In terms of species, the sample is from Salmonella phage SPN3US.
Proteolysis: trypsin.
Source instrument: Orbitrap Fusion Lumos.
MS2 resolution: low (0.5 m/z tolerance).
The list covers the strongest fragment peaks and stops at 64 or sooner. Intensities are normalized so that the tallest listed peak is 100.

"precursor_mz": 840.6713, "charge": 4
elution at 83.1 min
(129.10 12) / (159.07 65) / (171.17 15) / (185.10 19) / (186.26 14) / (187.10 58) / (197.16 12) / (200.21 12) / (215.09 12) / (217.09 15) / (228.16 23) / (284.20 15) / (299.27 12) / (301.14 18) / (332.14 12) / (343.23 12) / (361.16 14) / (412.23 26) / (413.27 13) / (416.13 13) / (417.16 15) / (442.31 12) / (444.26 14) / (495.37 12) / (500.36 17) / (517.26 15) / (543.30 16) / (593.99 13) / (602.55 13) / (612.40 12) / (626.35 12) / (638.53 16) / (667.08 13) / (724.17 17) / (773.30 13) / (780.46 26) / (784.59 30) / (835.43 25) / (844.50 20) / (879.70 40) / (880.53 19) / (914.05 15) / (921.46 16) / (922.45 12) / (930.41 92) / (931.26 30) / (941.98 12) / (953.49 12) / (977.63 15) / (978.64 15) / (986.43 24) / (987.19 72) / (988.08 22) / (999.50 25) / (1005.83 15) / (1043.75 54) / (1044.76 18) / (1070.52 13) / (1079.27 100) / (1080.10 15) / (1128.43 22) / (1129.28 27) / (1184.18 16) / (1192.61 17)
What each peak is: y3 (412.23); y5 (612.40); y8 (953.49); y11²⁺ (667.08); y12²⁺ (724.17); y13²⁺ (780.46); y14²⁺ (844.50); y15²⁺ (879.70); y16²⁺ (930.41); y17²⁺ (987.19); y18²⁺ (1043.75); y19²⁺ (1079.27); y21²⁺ (1192.61); b2 (187.10); b3 (301.14); b4 (416.13); b5 (517.26); y1-H2O (129.10); b3-NH3 (284.20); a2 (159.07)
Candidate peptides:
1. DANDTGSTDVQVALLTAQINHLQ(deam)GHFAEHKK, 0.55
2. DANDTGSTDVQVALLTAQIN(deam)HLQGHFAEHKK, 0.40
Localization is not certain.
Observed mass: 3358.656 Da